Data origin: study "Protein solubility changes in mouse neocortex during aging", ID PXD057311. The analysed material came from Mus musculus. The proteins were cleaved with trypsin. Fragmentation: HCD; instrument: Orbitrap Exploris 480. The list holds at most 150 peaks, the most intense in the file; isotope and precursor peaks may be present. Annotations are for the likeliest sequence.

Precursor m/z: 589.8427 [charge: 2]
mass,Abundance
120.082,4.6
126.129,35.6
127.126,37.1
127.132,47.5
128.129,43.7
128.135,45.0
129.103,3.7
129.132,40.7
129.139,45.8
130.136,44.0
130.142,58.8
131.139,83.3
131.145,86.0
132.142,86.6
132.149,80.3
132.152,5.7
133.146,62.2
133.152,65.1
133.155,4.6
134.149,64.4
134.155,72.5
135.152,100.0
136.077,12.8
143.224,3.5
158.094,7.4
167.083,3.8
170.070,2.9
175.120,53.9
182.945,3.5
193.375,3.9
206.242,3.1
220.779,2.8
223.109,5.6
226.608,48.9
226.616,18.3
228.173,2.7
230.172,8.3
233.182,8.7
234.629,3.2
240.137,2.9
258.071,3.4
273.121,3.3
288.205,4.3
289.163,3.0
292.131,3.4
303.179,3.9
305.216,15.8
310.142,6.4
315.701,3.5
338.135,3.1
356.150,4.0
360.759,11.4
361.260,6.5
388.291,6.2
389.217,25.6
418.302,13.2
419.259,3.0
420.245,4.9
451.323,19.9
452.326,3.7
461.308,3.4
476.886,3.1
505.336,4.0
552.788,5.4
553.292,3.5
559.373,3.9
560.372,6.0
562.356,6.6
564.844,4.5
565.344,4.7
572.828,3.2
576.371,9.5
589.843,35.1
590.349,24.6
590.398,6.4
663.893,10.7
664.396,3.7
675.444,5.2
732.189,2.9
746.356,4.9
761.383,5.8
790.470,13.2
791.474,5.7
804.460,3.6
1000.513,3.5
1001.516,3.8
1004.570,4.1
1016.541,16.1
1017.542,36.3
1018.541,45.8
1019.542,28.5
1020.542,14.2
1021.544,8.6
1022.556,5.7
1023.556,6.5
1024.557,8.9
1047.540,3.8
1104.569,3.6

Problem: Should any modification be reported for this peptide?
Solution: Yes, it is modified: a TMTpro tag on the N-terminus.

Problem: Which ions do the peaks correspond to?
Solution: reporter 135.152; reporter 132.142; reporter 131.145; reporter 131.139; reporter 132.149; reporter 134.155; reporter 133.152; reporter 134.149; reporter 133.146; reporter 130.142; y1 175.120; reporter 127.132; reporter 129.139; reporter 128.135; reporter 130.136; reporter 128.129; reporter 129.132; reporter 127.126; reporter 126.129; prec²⁺ 589.843; y3 389.217; prec²⁺+i 590.349; whole tag 305.216; b1 418.302; b5 790.470; b3 576.371; y1-NH3 158.094; y7 761.383; reporter 132.152; b5+i 791.474; b4 675.444; reporter 133.155; b7 1004.570; b2 505.336; y2-NH3 273.121

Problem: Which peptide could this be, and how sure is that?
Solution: (tmtpro)-ISAVDVDR (0.98)